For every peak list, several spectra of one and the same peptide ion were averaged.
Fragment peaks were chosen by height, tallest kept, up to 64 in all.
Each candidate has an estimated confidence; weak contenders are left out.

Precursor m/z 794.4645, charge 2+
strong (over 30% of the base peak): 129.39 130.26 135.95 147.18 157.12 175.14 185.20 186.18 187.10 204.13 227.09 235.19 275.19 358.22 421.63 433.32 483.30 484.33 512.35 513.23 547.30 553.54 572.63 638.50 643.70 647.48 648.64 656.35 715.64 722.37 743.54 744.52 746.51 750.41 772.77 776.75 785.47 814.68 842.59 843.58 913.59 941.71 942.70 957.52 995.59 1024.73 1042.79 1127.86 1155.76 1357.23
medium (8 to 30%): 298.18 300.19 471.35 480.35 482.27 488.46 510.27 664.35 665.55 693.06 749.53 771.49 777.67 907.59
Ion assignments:
147.18  y1
204.13  y2
275.19  y3
647.48  y7
746.51  y8
1155.76  y12
547.30  b4
743.54  b6
842.59  b7
941.71  b8
471.35  b8(2+)
1042.79  b9
693.06  b13(2+)
433.32  y5 or b3
785.47  parent-18(2+)
648.64  y7 isotope
942.70  b8 isotope
Rank 1: YLRNPVVVTIGTAGK (99%)
PTMs: none
Theoretical neutral mass: 1586.9144 Da
Share of listed intensity explained: 33%
Cleavages seen: 9 of 14

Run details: Sample organism: Zea mays. Fragmented using HCD. Expect fragment mass errors of up to 0.5 m/z.